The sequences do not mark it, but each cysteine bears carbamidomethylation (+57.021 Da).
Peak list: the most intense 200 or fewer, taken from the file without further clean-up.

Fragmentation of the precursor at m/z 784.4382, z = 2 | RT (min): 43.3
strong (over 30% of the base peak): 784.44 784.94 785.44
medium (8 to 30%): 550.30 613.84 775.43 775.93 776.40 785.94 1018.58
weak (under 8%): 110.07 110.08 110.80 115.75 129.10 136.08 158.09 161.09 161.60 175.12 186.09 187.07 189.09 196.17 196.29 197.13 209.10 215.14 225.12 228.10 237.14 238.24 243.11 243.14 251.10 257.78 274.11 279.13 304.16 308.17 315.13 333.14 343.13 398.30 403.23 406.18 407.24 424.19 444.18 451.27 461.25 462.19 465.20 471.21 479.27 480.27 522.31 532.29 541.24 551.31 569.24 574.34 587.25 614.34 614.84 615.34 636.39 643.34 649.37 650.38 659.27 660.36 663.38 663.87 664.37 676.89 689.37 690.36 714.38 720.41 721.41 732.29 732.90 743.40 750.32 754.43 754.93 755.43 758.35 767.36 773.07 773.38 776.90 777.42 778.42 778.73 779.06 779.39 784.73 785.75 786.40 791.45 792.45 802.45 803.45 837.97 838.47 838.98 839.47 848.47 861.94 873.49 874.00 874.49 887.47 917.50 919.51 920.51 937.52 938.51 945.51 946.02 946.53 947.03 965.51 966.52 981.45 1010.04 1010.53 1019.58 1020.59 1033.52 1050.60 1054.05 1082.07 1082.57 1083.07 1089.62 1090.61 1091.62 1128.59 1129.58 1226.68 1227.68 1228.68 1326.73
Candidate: (ac)-SIVHAVQAGIFVER, confident, 99%
Mods: acetylation on the N-terminus
Elemental formula: C71H114N20O20
Monoisotopic mass: 1566.8518 Da
Precursor mass error: +6.4 ppm
Peak annotations:
* 110.07 = immonium H
* 158.09 = y1-NH3
* 175.12 = y1
* 209.10 = int. HA
* 215.14 = a2
* 225.12 = b2-H2O
* 237.14 = int. VH
* 243.14 = b2
* 304.16 = y2
* 308.17 = int. VHA
* 403.23 = y3
* 451.27 = a4
* 461.25 = b4-H2O
* 479.27 = b4
* 480.27 = b4+i
* 522.31 = a5
* 532.29 = b5-H2O
* 550.30 = b5
* 551.31 = b5+i
* 613.84 = y11²⁺
* 614.34 = y11²⁺+i
* 614.84 = y11²⁺+2i
* 615.34 = y11²⁺+3i
* 649.37 = b6
* 650.38 = b6+i
* 720.41 = y6
* 721.41 = y6+i
* 775.43 = precursor-H2O²⁺
* 777.42 = b7
* 784.44 = precursor²⁺
* 784.94 = precursor²⁺+i
* 785.44 = precursor²⁺+2i
* 785.94 = precursor²⁺+3i
* 791.45 = y7
* 792.45 = y7+i
* 848.47 = b8
* 887.47 = b9-H2O
* 919.51 = y8
* 920.51 = y8+i
* 1018.58 = b10
* 1019.58 = b10+i
* 1020.59 = b10+2i
* 1089.62 = y10
* 1090.61 = y10+i
* 1091.62 = y10+2i
* 1226.68 = y11
* 1227.68 = y11+i
* 1228.68 = y11+2i

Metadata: The biological source of the sample is Homo sapiens. Protein cleavage by trypsin. Peptide fragmentation: HCD.